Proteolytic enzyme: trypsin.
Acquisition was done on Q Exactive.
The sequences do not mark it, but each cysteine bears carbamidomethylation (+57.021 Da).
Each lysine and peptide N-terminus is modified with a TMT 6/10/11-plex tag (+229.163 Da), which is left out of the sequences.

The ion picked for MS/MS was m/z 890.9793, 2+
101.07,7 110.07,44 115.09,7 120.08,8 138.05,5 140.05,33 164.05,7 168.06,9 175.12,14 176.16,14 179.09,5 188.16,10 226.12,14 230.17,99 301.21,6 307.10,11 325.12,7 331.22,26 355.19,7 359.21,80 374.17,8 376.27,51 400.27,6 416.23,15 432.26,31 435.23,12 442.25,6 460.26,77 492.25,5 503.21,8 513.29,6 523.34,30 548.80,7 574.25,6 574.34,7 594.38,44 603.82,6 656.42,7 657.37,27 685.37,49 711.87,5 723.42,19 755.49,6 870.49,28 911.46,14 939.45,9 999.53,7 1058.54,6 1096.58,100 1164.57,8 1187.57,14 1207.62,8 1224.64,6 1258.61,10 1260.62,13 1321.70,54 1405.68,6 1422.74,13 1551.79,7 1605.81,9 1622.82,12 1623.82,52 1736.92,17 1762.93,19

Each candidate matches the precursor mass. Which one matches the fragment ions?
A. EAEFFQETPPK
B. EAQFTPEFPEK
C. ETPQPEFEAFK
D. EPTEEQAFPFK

C

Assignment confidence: 0.99
Peaks accounted for:
m/z 1096.58: y7
m/z 230.17: tag ion
m/z 359.21: b1
m/z 460.26: b2
m/z 1321.70: y9
m/z 376.27: y1
m/z 685.37: b4
m/z 594.38: y3
m/z 432.26: a2
m/z 523.34: y2
m/z 870.49: y5
m/z 657.37: a4
m/z 331.22: a1
m/z 723.42: y4
m/z 911.46: b6
m/z 1187.57: b8
m/z 226.12: int(PQ)
m/z 1422.74: y10
m/z 1258.61: b9
m/z 374.17: int(PEF)
m/z 120.08: immonium F
m/z 1207.62: y8-NH3
m/z 503.21: int(PEFE)
m/z 101.07: immonium Q
m/z 548.80: y7 2+
m/z 999.53: y6
m/z 1224.64: y8
m/z 1405.68: b10
m/z 442.25: b2-H2O
m/z 574.25: int(PEFEA)
m/z 603.82: y8-H2O 2+
m/z 1058.54: b7
m/z 711.87: y10 2+